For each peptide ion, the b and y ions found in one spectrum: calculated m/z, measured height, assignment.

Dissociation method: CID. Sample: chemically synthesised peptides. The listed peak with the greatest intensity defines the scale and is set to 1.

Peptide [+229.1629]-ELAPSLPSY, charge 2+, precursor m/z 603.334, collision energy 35
269.113|0.020 = y2
366.166|0.730 = y3
472.297|0.020 = b2
479.250|0.020 = y4
543.334|0.090 = b3
663.335|0.090 = y6
727.419|0.010 = b5
840.503|1.000 = b6
1024.588|0.020 = b8

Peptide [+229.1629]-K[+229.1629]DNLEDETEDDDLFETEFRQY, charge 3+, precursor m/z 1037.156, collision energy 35
351.731|0.130 = b2^2+
408.753|0.050 = b3^2+
465.295|0.050 = b4^2+
466.241|0.040 = y3
486.725|0.020 = y7^2+
529.816|0.150 = b5^2+
560.259|0.020 = y8^2+
587.428|0.610 = b1
613.309|0.190 = y4
616.801|0.010 = y9^2+
651.851|0.210 = b7^2+
702.455|0.280 = b2
731.828|0.030 = y11^2+
742.352|0.130 = y5
766.896|0.230 = b9^2+
789.341|0.020 = y12^2+
816.498|0.060 = b3
824.409|0.490 = b10^2+
843.400|0.320 = y6
853.863|0.040 = y13^2+
881.923|0.380 = b11^2+
904.386|0.050 = y14^2+
929.582|0.040 = b4
939.436|1.000 = b12^2+
968.908|0.040 = y15^2+
972.442|0.330 = y7
995.978|0.320 = b13^2+
1058.625|0.060 = b5
1069.512|0.180 = b14^2+
1090.943|0.020 = y17^2+
1119.510|0.330 = y8
1134.034|0.170 = b15^2+
1147.485|0.020 = y18^2+
1173.652|0.090 = b6
1184.558|0.060 = b16^2+
1204.506|0.030 = y19^2+
1232.595|0.270 = y9
1249.079|0.090 = b17^2+
1262.020|0.020 = y20^2+
1302.694|0.050 = b7
1322.613|0.070 = b18^2+
1347.622|0.170 = y10
1400.664|0.090 = b19^2+
1403.742|0.040 = b8
1462.649|0.160 = y11
1464.693|0.040 = b20^2+
1532.784|0.020 = b9
1577.675|0.090 = y12
1647.811|0.010 = b10
1706.718|0.050 = y13
1807.766|0.040 = y14
1936.808|0.050 = y15

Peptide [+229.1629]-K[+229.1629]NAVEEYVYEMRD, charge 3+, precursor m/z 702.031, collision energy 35
290.146|0.011 = y2
294.218|0.080 = b1^2+
351.239|0.149 = b2^2+
386.758|0.310 = b3^2+
406.684|0.011 = y6^2+
421.186|0.402 = y3
436.292|0.230 = b4^2+
488.216|0.011 = y7^2+
500.813|0.540 = b5^2+
550.229|0.103 = y4
552.737|0.046 = y8^2+
565.335|1.000 = b6^2+
587.428|0.299 = b1
617.258|0.034 = y9^2+
646.866|0.919 = b7^2+
666.792|0.080 = y10^2+
713.292|0.172 = y5
759.332|0.034 = y12^2+
772.508|0.069 = b3
777.932|0.195 = b9^2+
812.361|0.172 = y6
842.453|0.747 = b10^2+
871.577|0.069 = b4
907.974|0.092 = b11^2+
975.424|0.563 = y7
986.024|0.011 = b12^2+
1000.619|0.046 = b5
1104.467|0.126 = y8
1129.662|0.034 = b6
1233.509|0.149 = y9
1292.725|0.023 = b7
1332.578|0.069 = y10
1391.793|0.011 = b8
1403.615|0.023 = y11
1517.658|0.023 = y12

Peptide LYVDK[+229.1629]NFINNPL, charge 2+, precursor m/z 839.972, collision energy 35
277.155|0.010 = b2
343.198|0.100 = y3
376.223|0.020 = b3
457.241|0.080 = y4
481.779|0.010 = b6^2+
491.250|0.020 = b4
555.313|0.020 = b7^2+
570.325|0.060 = y5
594.851|0.040 = y8^2+
611.855|0.030 = b8^2+
652.364|0.080 = y9^2+
668.877|0.100 = b9^2+
701.898|0.130 = y10^2+
717.393|1.000 = y6
725.898|0.930 = b10^2+
774.425|0.680 = b11^2+
783.430|0.240 = y11^2+
848.508|0.080 = b5
962.551|0.110 = b6
1109.619|0.150 = b7
1188.694|0.050 = y8
1222.703|0.330 = b8
1303.721|0.030 = y9
1336.746|0.190 = b9
1450.789|0.390 = b10

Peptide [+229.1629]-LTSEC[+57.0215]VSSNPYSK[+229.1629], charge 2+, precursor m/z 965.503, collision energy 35
343.254|0.190 = b1
376.276|0.290 = y1
444.302|0.130 = b2
463.308|0.280 = y2
506.269|0.010 = y7^2+
531.334|0.060 = b3
555.803|0.010 = y8^2+
626.371|0.060 = y3
635.819|0.020 = y9^2+
660.377|0.330 = b4
723.424|1.000 = y4
794.380|0.030 = y12^2+
820.407|0.370 = b5
837.467|0.260 = y5
919.476|0.290 = b6
924.499|0.240 = y6
1006.508|0.170 = b7
1011.531|0.450 = y7
1093.540|0.100 = b8
1110.599|0.130 = y8
1207.583|0.340 = b9
1270.630|0.110 = y9
1399.672|0.030 = y10
1467.699|0.050 = b11
1486.704|0.060 = y11
1554.731|0.020 = b12
1587.752|0.040 = y12

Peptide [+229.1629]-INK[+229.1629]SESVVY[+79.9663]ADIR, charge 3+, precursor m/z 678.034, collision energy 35
288.203|0.230 = y2
515.818|0.040 = b5^2+
559.335|0.020 = b6^2+
608.869|0.060 = b7^2+
658.403|0.070 = b8^2+
779.918|0.040 = b9^2+
814.555|0.010 = b3
815.436|0.030 = b10^2+
816.365|0.020 = y6
845.424|0.020 = y12^2+
872.950|1.000 = b11^2+
929.492|0.030 = b12^2+
1002.466|0.010 = y8

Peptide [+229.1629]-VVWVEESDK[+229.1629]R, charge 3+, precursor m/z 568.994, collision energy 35
175.119|0.020 = y1
266.692|1.000 = y2^2+
324.206|0.010 = y3^2+
329.239|0.060 = b1
367.722|0.140 = y4^2+
428.307|0.070 = b2
432.243|0.310 = y5^2+
532.377|0.070 = y2
614.386|0.100 = b3
639.338|0.040 = y8^2+
688.872|0.160 = y9^2+
713.455|0.110 = b4
765.932|0.140 = b9^2+
842.497|0.200 = b5
971.540|0.090 = b6
1173.599|0.300 = b8

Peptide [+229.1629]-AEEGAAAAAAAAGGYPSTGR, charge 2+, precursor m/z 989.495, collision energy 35
301.207|0.100 = b1
333.188|0.020 = y3
420.220|0.030 = y4
430.250|0.400 = b2
517.273|0.430 = y5
559.292|0.480 = b3
616.314|0.480 = b4
680.336|0.110 = y6
681.842|0.030 = y16^2+
687.351|0.850 = b5
737.358|0.160 = y7
758.388|1.000 = b6
794.379|0.510 = y8
829.425|0.960 = b7
865.416|0.530 = y9
900.462|0.860 = b8
936.453|0.620 = y10
971.500|0.580 = b9
1007.490|0.540 = y11
1042.537|0.610 = b10
1078.528|0.780 = y12
1113.574|0.470 = b11
1149.565|0.860 = y13
1184.611|0.340 = b12
1220.602|0.790 = y14
1241.632|0.120 = b13
1291.639|0.620 = y15
1298.654|0.170 = b14
1362.676|0.220 = y16
1419.698|0.720 = y17
1461.717|0.340 = b15
1548.740|0.330 = y18
1645.802|0.010 = b17
1677.783|0.200 = y19
1746.850|0.010 = b18
1803.871|0.070 = b19

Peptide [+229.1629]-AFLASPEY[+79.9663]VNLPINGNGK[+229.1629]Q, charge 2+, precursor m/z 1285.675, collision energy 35
448.276|0.140 = b2
504.334|0.020 = y2
561.356|0.520 = y3
585.346|0.010 = y9^2+
632.397|0.420 = b4
675.399|0.040 = y4
691.901|0.060 = y11^2+
719.429|0.510 = b5
732.420|1.000 = y5
816.482|0.050 = b6
846.463|0.080 = y6
926.464|0.010 = y14^2+
945.524|0.170 = b7
969.980|0.040 = y15^2+
1056.600|0.250 = y8
1062.040|0.010 = y17^2+
1169.684|0.070 = y9
1188.554|0.190 = b8
1212.640|0.390 = b18^2+
1287.622|0.060 = b9
1382.795|0.030 = y11
1401.665|0.200 = b10
1514.749|0.980 = b11
1611.802|0.020 = b12
1625.825|0.020 = y12
1724.886|0.180 = b13
1754.868|0.100 = y13
1838.929|0.090 = b14
1851.920|0.050 = y14
1938.952|0.030 = y15

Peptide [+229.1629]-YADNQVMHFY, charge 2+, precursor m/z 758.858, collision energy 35
329.150|0.040 = y2
393.234|0.030 = b1
464.271|0.020 = b2
466.208|0.150 = y3
527.227|0.010 = y8^2+
579.298|0.210 = b3
594.787|1.000 = b8^2+
597.249|0.070 = y4
668.321|0.590 = b9^2+
693.341|0.020 = b4
696.317|0.030 = y5
821.399|0.120 = b5
920.468|0.270 = b6
938.419|0.120 = y7
1051.508|0.640 = b7
1053.446|0.020 = y8
1124.483|0.020 = y9
1188.567|0.040 = b8

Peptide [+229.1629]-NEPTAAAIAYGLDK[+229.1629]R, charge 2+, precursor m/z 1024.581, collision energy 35
344.213|0.100 = b1
473.256|0.300 = b2
532.377|1.000 = y2
570.308|0.020 = b3
618.369|0.010 = y9^2+
647.404|0.050 = y3
653.888|0.030 = y10^2+
671.356|0.070 = b4
739.930|0.030 = y12^2+
742.393|0.140 = b5
760.488|0.020 = y4
788.456|0.210 = y13^2+
813.430|0.200 = b6
817.509|0.150 = y5
852.978|0.080 = y14^2+
884.468|0.290 = b7
937.525|0.140 = b14^2+
980.573|0.310 = y6
997.552|0.300 = b8
1051.610|0.230 = y7
1068.589|0.150 = b9
1164.694|0.080 = y8
1231.652|0.140 = b10
1235.731|0.120 = y9
1288.673|0.030 = b11
1306.768|0.130 = y10
1377.805|0.040 = y11
1401.758|0.060 = b12
1516.785|0.790 = b13
1575.906|0.440 = y13
1704.948|0.030 = y14
1874.042|0.070 = b14

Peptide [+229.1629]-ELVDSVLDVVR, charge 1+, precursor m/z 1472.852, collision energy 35
472.297|0.040 = b2
488.283|0.030 = y4
571.365|0.040 = b3
601.367|0.010 = y5
686.392|0.210 = b4
700.435|0.020 = y6
773.424|0.110 = b5
787.467|1.000 = y7
872.493|0.130 = b6
902.494|0.040 = y8
985.577|0.120 = b7
1001.563|0.020 = y9
1100.604|0.610 = b8
1114.647|0.300 = y10
1199.672|0.300 = b9
1298.740|0.300 = b10

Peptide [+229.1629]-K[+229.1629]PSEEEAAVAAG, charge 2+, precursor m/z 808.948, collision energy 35
579.824|0.040 = b6^2+
587.428|0.050 = b1
615.343|0.100 = b7^2+
650.861|0.500 = b8^2+
700.395|1.000 = b9^2+
735.914|0.840 = b10^2+
771.513|0.720 = b3
1029.598|0.010 = b5
1030.469|0.020 = y11
1158.641|0.020 = b6
1229.678|0.030 = b7
1300.715|0.030 = b8

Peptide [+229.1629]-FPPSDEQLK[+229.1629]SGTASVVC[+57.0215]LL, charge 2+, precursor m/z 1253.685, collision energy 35
377.239|0.140 = b1
405.217|0.020 = y3
474.291|0.030 = b2
504.285|0.020 = y4
571.344|0.010 = b3
658.376|0.030 = b4
682.394|0.010 = y11^2+
738.937|0.030 = y12^2+
750.927|0.100 = b9^2+
773.403|0.310 = b5
794.443|0.100 = b10^2+
802.966|0.030 = y13^2+
822.953|0.060 = b11^2+
862.470|0.020 = y8
867.487|0.050 = y14^2+
873.477|0.140 = b12^2+
902.446|0.060 = b6
908.996|0.240 = b13^2+
919.492|0.010 = y9
925.001|0.020 = y15^2+
952.512|0.330 = b14^2+
968.517|0.050 = y16^2+
1002.046|0.310 = b15^2+
1006.524|0.020 = y10
1017.043|0.030 = y17^2+
1030.504|0.110 = b7
1051.580|0.430 = b16^2+
1065.569|1.000 = y18^2+
1131.596|0.330 = b17^2+
1143.588|0.080 = b8
1188.138|0.530 = b18^2+
1363.782|0.110 = y11
1476.866|0.030 = y12
1500.846|0.100 = b9
1587.878|0.030 = b10
1604.924|0.030 = y13
1644.900|0.020 = b11
1733.967|0.210 = y14
1745.947|0.020 = b12
1816.984|0.020 = b13
1848.994|0.020 = y15
1904.017|0.020 = b14